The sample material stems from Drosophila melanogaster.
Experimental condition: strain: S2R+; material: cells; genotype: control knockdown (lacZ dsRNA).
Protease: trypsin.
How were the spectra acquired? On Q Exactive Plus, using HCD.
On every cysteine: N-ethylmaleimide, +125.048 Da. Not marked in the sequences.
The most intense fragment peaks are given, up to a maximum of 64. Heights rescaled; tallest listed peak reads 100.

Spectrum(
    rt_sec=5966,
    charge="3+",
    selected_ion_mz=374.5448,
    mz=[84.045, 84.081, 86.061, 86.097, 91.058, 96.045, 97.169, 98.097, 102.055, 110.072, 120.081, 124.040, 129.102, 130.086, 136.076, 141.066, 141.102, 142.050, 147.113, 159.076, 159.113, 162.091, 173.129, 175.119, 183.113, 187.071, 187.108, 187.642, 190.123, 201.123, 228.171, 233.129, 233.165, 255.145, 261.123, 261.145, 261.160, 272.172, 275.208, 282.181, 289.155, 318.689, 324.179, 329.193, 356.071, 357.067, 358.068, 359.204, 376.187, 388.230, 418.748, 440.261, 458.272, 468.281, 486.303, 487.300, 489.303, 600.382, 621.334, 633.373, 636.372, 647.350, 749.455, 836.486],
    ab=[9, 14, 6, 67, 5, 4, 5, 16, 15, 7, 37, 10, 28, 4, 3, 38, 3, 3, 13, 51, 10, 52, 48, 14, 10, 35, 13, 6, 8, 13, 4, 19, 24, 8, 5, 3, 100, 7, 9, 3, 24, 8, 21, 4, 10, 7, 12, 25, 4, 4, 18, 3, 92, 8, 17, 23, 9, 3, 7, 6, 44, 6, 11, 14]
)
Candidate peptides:
* GEVSIFDVKK, probability 99%
Chemical formula: C51H84N12O16
Monoisotopic mass: 1120.6128 Da
Bond coverage: 8 of 9
Protein match: Chromosome transmission fidelity 4 (Ctf4, Q494K2)
Position in protein: 250-259
Species: Drosophila melanogaster
Marked peaks: 86.097 [Imm-L/I]; 159.076 [a2]; 636.372 [y5]; 120.081 [Imm-F]; 187.071 [b2]; 129.102 [y1-18]; 418.748 [y7^2]; 102.055 [Imm-E]; 836.486 [y7]; 84.081 [Imm-K-17]; 147.113 [y1]; 749.455 [y6]; 84.045 [Imm-E-18]; 275.208 [y2]; 489.303 [y4]; 318.689 [y5^2]; 468.281 [y8^2]; 187.642 [y3^2]; 130.086 [y1-17]; 376.187 [internal-IFD]